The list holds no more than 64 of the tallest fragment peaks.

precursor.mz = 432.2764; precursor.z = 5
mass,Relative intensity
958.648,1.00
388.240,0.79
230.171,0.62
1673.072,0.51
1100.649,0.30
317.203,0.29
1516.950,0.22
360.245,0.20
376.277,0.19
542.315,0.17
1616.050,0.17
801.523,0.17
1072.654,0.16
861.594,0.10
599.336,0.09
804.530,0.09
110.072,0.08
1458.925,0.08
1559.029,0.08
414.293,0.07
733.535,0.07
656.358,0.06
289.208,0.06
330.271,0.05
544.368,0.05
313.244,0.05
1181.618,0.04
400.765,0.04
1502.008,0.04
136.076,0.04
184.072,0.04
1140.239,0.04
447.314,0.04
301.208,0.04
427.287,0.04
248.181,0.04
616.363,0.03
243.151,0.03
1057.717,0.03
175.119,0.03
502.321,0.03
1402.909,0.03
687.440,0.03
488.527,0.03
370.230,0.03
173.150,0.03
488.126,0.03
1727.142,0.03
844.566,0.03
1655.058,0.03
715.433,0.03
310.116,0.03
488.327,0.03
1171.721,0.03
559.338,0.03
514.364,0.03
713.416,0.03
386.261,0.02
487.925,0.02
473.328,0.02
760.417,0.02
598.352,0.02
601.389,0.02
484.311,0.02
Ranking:
1. (tmt)-SAPGGGSK(tmt)VPQK(tmt)K(tmt) - 99%
PTMs: a TMT 6/10/11-plex tag on the N-terminus, a TMT 6/10/11-plex tag on K8, a TMT 6/10/11-plex tag on K12 and a TMT 6/10/11-plex tag on K13
Calculated mass: 2156.3453 Da
Precursor mass error: +0.2 ppm
Backbone bonds with an ion: 11 of 12
From protein: Nucleophosmin (NPM1, P06748)
Residues whose order the peaks leave open: S7-K8
Labelled peaks: y4 (958.648) | b2 (388.240) | whole tag (230.171) | y10 (1673.072) | b8 (1100.649) | b1 (317.203) | a2 (360.245) | y1 (376.277) | b4 (542.315) | y9 (1616.050) | a8 (1072.654) | y3 (861.594) | b5 (599.336) | y8 (1559.029) | y2 (733.535) | b6 (656.358) | a1 (289.208) | internal-SK(tmt)V (544.368) | y7 (1502.008) | y5 (1057.717) | internal-GSK(tmt) (502.321) | b2-H2O (370.230) | y3-NH3 (844.566) | y10-H2O (1655.058) | internal-GGSK(tmt) (559.338) | internal-PGGGSK(tmt) (713.416) | internal-GSK(tmt)V (601.389) | internal-GSK(tmt)-H2O (484.311)

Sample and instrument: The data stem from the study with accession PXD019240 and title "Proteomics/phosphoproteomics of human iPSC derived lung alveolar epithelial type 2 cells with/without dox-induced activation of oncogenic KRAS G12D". The sample was sourced from Homo sapiens. Sample details: strain: iPSC line with NKX2-1 GFP and SFTPC tdTomato reporters; material: iPSC-derived alveolar epithelial type 2 cells; genotype: doxycycline-inducible KRAS G12D in AAVS1; extract: whole proteome; tmt mix: doxycycline vs vehicle. Peptides were generated by digestion with trypsin. The mass spectrometer was Q Exactive HF-X. Processing: isotope clusters collapsed and converted to charge 1; other peaks left as measured.